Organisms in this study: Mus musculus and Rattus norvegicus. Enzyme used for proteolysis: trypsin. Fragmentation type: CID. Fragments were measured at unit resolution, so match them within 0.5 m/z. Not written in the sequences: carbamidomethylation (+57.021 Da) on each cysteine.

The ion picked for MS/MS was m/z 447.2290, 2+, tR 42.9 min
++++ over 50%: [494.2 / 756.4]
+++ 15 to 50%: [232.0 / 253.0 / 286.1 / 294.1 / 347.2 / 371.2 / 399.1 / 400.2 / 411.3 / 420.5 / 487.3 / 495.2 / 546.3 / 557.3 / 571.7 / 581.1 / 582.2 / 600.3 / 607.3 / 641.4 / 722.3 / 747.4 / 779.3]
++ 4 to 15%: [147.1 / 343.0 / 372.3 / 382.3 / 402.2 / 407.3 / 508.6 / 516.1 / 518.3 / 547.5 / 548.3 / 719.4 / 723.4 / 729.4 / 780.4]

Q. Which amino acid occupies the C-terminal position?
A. Lysine (K).

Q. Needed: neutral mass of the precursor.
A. 892.443 Da [(m/z − 1.00728) × 2].

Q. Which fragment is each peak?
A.
147.1	y1
294.1	y2
407.3	y3
494.2	y4
641.4	y5
756.4	y6
253.0	b2
400.2	b3
487.3	b4
600.3	b5
747.4	b6
729.4	b6-H2O
495.2	y4 isotope

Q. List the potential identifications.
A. HDFSLFK
Confidence: very strong, 99%